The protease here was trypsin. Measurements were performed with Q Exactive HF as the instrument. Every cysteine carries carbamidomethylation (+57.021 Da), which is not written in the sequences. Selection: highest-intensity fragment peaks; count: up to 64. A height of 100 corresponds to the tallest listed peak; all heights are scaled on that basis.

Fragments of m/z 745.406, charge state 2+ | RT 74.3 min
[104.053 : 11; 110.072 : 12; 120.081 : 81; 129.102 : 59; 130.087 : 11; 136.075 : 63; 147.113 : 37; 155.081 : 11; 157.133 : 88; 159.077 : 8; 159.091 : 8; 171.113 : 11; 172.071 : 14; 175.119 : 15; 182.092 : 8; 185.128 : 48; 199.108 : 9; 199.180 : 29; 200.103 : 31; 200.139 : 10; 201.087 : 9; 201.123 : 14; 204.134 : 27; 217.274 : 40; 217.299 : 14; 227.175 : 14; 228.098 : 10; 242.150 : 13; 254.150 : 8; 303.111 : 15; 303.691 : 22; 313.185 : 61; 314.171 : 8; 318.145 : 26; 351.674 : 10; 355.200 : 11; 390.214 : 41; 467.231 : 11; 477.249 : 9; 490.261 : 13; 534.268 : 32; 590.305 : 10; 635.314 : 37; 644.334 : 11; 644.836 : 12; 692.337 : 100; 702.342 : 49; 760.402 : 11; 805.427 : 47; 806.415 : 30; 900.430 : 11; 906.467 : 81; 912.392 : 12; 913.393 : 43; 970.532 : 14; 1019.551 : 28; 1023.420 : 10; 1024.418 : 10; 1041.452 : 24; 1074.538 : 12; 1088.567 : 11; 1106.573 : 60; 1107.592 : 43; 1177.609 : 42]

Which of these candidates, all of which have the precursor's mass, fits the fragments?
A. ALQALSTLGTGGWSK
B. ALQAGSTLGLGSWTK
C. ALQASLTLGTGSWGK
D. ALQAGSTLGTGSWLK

ALQASLTLGTGSWGK, labeled C.

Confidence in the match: 0.99
What each peak is: y1 = 147.113, y2 = 204.134, y3 = 390.214, y4 = 477.249, y5 = 534.268, y6 = 635.314, y7 = 692.337, y8 = 805.427, y9 = 906.467, y10 = 1019.551, y11 = 1106.573, y12 = 1177.609, b2 = 185.128, b3 = 313.185, y1-H2O = 129.102, y1-NH3 = 130.087, y11-H2O = 1088.567, y13-H2O^2+ = 644.334, y13-NH3^2+ = 644.836, a2 = 157.133, int AS = 159.077, int LG = 171.113, int QA = 200.103, int SL = 201.123, int LQ = 242.150, imm(W) = 159.091